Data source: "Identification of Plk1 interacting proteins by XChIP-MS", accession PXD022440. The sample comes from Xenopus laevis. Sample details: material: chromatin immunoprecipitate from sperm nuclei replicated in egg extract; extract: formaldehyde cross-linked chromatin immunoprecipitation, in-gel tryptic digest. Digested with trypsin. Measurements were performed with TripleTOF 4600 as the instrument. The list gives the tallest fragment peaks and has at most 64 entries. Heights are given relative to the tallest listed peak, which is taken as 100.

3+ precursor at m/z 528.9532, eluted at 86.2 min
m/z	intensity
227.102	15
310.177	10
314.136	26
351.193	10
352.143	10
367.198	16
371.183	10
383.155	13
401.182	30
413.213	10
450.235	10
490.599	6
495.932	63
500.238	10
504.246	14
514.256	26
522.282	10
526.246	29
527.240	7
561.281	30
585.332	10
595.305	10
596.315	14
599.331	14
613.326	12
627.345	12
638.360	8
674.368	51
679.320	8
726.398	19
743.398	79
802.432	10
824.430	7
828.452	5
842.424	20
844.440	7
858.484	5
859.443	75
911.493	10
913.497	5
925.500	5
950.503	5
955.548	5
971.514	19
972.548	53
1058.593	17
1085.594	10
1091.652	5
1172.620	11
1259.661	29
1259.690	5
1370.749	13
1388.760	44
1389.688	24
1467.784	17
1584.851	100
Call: VPESSILGQLGHGYK
Confidence in the match: high
Also possible: none close
Calculated monoisotopic mass: 1583.8308 Da
Mass error: +4.4 ppm
Explained intensity: 58%
Cleavages seen: 11 of 14
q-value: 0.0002
Peaks accounted for: y(2) at 310.177 | internal-PES at 314.136 | y(3) at 367.198 | y(14)³⁺ at 495.932 | b(5) at 500.238 | internal-PESSI at 514.256 | y(5) at 561.281 | b(6)-H2O at 595.305 | b(6) at 613.326 | y(6) at 674.368 | b(7) at 726.398 | y(14)²⁺ at 743.398 | y(7) at 802.432 | y(8)-NH3 at 842.424 | y(8) at 859.443 | b(9) at 911.493 | y(10) at 1085.594 | y(11) at 1172.620 | y(12) at 1259.661 | y(14)-H2O at 1467.784 | precursor at 1584.851